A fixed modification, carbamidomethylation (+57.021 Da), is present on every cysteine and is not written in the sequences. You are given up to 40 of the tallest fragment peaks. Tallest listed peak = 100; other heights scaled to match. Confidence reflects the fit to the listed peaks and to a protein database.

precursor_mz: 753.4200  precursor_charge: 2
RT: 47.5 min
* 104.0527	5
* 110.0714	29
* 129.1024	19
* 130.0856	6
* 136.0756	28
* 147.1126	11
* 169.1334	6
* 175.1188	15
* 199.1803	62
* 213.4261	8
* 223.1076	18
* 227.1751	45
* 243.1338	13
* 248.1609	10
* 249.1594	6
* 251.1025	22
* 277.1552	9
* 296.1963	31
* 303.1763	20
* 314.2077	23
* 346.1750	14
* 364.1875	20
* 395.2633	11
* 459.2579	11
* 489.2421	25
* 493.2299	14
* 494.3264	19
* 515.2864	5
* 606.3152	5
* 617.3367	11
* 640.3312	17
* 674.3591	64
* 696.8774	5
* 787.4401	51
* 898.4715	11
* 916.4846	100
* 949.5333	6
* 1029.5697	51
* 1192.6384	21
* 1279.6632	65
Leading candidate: ILSYIEIGKGEGAR
Chance of being right: 0.99
Competing matches: -
Formula: C67H112N18O21
Calculated monoisotopic mass: 1504.8249 Da
Bonds covered: 11 of 13
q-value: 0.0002
Neutral mass: 1504.825 Da
Residues the ladder does not order: G10-E11, G12-A13
Interpreted peaks: Y immonium 136.0756; y1 175.1188; a2 199.1803; SY-28 internal 223.1076; b2 227.1751; IE internal 243.1338; YI-28 internal 249.1594; SY internal 251.1025; YI internal 277.1552; b3-18 296.1963; y3 303.1763; b3 314.2077; LSY-18 internal 346.1750; LSY internal 364.1875; b4-18 459.2579; y5 489.2421; SYIE internal 493.2299; y10^2+ 515.2864; y6 617.3367; y12^2+ 640.3312; y7 674.3591; y13^2+ 696.8774; y8 787.4401; y9-18 898.4715; y9 916.4846; y10 1029.5697; y11 1192.6384; y12 1279.6632

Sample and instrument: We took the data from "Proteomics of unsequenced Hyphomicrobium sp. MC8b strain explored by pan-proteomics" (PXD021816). Species sampled: Hyphomicrobium sp. MC8b. Recorded for this sample: strain: MC8b; material: cells; medium: mineral minimal medium; time: exponential phase; genome: PRJEB40967. Digested with trypsin. Instrument for these spectra: Q Exactive HF.